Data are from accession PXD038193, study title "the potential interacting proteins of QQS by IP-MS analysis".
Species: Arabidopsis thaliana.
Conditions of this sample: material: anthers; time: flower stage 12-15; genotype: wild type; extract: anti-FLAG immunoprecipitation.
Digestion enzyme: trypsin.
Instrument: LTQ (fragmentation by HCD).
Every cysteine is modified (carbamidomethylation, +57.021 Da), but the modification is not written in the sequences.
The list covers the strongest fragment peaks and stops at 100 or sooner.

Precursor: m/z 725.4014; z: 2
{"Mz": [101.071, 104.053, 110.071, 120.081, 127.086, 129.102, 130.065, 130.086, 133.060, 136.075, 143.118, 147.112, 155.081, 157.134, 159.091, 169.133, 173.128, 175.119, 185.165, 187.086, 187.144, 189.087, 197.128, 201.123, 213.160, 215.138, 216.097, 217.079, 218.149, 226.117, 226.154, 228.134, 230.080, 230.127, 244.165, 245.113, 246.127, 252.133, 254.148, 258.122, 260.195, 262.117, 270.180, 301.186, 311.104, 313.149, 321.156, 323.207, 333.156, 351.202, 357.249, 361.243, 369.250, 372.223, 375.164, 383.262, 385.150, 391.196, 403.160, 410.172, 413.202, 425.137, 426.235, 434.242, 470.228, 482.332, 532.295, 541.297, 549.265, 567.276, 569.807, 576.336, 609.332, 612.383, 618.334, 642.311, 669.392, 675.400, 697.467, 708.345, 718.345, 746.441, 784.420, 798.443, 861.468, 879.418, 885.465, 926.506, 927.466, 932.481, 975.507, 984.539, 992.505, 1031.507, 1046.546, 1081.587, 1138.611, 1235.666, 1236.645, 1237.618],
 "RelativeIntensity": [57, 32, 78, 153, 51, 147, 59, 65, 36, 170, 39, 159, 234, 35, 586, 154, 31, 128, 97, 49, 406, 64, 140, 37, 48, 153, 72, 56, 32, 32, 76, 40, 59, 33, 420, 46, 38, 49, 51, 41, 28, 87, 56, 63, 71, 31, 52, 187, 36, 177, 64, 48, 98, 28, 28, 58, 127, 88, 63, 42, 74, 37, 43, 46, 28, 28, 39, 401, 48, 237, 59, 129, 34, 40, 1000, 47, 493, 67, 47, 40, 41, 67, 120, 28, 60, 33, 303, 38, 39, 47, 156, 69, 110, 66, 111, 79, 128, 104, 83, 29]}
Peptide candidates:
1. TLPGPVTDPSQLPK (confidence 99%)
PTMs: none
Chemical formula: C65H108N16O21
Monoisotopic mass: 1448.7875 Da
Bonds covered: 10 of 13
Precursor neutral mass: 1448.788 Da
Order not shown by the fragments: T1-L2, P9-Q11
Annotation: 147.112 [y1]; 244.165 [y2]; 357.249 [y3]; 669.392 [y6]; 784.420 [y7]; 885.465 [y8]; 984.539 [y9]; 1081.587 [y10]; 541.297 [y10++]; 1138.611 [y11]; 569.807 [y11++]; 1235.666 [y12]; 618.334 [y12++]; 215.138 [b2]; 129.102 [y1-H2O]; 130.086 [y1-NH3]; 226.154 [y2-H2O]; 532.295 [y10-H2O++]; 609.332 [y12-H2O++]; 197.128 [b2-H2O]; 351.202 [b4-H2O]; 187.144 [a2]; 127.086 [int PG-CO]; 155.081 [int PG]; 173.128 [int VT-CO]; 201.123 [int VT]; 216.097 [int SQ]; 252.133 [int PGP]; 254.148 [int GPV]; 313.149 [int PSQ]; 413.202 [int PVTD]; 426.235 [int PSQL]; 567.276 [int PGPVTD]; 101.071 [imm. Q]
Another precursor seems to contribute: DTWANDAVSQTIK, 2+, precursor 724.85. Ions: 260.195 [y2]; 361.243 [y3]; 403.160 [b3]; 576.336 [y5]; 675.400 [y6]; 746.441 [y7]; 861.468 [y8]; 975.507 [y9]; 1046.546 [y10]